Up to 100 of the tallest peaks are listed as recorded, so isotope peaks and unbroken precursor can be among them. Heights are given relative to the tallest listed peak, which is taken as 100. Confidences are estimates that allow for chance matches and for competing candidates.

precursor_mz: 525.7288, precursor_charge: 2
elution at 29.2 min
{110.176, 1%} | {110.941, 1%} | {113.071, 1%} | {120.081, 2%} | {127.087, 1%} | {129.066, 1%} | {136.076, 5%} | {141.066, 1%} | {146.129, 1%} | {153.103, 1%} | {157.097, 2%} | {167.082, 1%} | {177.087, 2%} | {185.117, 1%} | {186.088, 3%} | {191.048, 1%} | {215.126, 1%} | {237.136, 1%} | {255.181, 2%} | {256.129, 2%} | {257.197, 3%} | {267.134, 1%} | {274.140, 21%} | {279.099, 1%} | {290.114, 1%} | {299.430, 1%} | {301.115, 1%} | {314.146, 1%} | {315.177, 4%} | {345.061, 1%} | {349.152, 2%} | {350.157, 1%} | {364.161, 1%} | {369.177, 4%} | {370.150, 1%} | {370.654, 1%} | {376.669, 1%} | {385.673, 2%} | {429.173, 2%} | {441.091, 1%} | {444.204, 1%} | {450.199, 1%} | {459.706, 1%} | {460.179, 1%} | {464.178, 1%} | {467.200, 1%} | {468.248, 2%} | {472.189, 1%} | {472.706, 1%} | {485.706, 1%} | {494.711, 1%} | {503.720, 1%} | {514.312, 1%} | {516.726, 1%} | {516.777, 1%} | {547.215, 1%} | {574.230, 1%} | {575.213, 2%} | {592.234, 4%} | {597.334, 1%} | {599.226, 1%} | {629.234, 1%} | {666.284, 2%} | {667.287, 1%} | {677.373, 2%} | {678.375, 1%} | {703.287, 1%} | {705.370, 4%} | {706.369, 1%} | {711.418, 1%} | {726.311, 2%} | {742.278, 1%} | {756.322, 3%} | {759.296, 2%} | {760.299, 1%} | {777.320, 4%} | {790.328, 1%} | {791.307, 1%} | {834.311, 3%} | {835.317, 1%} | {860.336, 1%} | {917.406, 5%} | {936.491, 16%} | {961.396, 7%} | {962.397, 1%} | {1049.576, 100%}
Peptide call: NAYDGAGQPSA [confident]
Formula: C43H63N13O18 | Calculated monoisotopic mass: 1049.4414 Da | Error: +1.6 ppm | Bond coverage: 7 of 10 | Protein: RNA-binding protein 14 (RBM14, Q96PK6) | Residues the ladder does not order: N1-A2, G5-A6, G7-Q8
Fragment ions: {"177.087": "y2", "274.140": "y3", "186.088": "b2", "349.152": "b3", "464.178": "b4", "592.234": "b6", "777.320": "b8", "961.396": "b10", "256.129": "y3-H2O", "574.230": "b6-H2O", "575.213": "b6-NH3", "759.296": "b8-H2O", "516.726": "parent-H2O^2", "301.115": "internal DGAG", "314.146": "internal GAGQ", "136.076": "immonium Y", "350.157": "b3 isotope", "760.299": "b8-H2O isotope", "962.397": "b10 isotope"}

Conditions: Taxonomy: Homo sapiens. Conditions of this sample: material: primary tumor tissue (colon); clinical group: colorectal adenocarcinoma; extract: HLA class I peptides (W6/32 immunoprecipitation). Prep note: protease digestion skipped. Acquisition instrument: Orbitrap Ascend.